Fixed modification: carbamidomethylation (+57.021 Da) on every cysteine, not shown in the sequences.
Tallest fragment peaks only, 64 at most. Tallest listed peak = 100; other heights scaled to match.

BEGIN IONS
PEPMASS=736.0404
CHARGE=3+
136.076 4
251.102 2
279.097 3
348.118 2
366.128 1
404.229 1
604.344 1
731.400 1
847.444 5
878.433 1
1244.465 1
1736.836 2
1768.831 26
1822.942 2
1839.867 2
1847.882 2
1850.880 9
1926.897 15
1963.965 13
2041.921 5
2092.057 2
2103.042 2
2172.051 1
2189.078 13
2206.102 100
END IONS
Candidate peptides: {"NKLNDLEDALQQAKEDLAR plus a sodium ion in place of a proton (+21.982 Da), site not determined": "40%", "anything else": "60%"}
Observed mass: 2205.099 Da
Fragment matches:
- 2206.102: precursor
- 1963.965: y17
- 1850.880: y16
- 2092.057: y18
- 1847.882: b16
- 1736.836: y15
- 731.400: y6

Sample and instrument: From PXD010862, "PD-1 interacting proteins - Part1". Organism of origin: Mus musculus. Recorded for this sample: material: CD4+ effector T cells; extract: Strep-Tactin affinity purification of PD-1 complexes. The digesting enzyme was trypsin. Instrument for these spectra: Orbitrap Fusion Lumos. Charge deconvolution was applied to those fragments whose charge was readable.